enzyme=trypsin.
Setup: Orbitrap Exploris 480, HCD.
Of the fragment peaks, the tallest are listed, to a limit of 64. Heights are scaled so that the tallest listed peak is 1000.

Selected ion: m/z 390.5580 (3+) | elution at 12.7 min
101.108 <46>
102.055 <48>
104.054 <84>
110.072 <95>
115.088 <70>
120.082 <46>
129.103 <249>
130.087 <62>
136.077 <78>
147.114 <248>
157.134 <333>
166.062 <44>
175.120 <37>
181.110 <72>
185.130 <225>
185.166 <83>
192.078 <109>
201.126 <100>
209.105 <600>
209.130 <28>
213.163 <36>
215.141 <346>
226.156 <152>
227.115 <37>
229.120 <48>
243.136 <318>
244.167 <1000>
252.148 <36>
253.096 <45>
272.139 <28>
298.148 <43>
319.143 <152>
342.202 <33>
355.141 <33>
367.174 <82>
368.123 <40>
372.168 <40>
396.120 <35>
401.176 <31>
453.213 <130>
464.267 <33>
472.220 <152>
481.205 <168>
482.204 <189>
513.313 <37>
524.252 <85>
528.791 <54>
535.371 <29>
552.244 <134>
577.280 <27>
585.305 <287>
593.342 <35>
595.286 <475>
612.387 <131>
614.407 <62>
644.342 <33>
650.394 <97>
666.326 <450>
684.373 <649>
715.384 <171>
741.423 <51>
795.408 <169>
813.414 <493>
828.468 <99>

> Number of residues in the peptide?
10 residues long.

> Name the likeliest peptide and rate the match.
IEVLAERDPK, 99%

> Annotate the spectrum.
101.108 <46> Imm-K
102.055 <48> Imm-E
104.054 <84> none
110.072 <95> none
115.088 <70> none
120.082 <46> none
129.103 <249> y1-H2O
130.087 <62> y1-NH3
136.077 <78> none
147.114 <248> y1
157.134 <333> none
166.062 <44> none
175.120 <37> none
181.110 <72> none
185.130 <225> none
185.166 <83> none
192.078 <109> none
201.126 <100> none
209.105 <600> none
209.130 <28> none
213.163 <36> none
215.141 <346> a2
226.156 <152> y2-H2O
227.115 <37> none
229.120 <48> none
243.136 <318> b2
244.167 <1000> y2
252.148 <36> none
253.096 <45> none
272.139 <28> none
298.148 <43> none
319.143 <152> none
342.202 <33> b3
355.141 <33> none
367.174 <82> none
368.123 <40> none
372.168 <40> none
396.120 <35> none
401.176 <31> none
453.213 <130> none
464.267 <33> y8^2+
472.220 <152> int(AERD)
481.205 <168> none
482.204 <189> none
513.313 <37> none
524.252 <85> none
528.791 <54> y9^2+
535.371 <29> none
552.244 <134> none
577.280 <27> none
585.305 <287> none
593.342 <35> none
595.286 <475> none
612.387 <131> none
614.407 <62> none
644.342 <33> y5
650.394 <97> none
666.326 <450> none
684.373 <649> none
715.384 <171> y6
741.423 <51> none
795.408 <169> none
813.414 <493> none
828.468 <99> y7

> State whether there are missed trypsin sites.
1 skipped, after R7.

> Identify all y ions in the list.
y1, y2, y5, y6, y7, y8 and y9.

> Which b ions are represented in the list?
b2 and b3.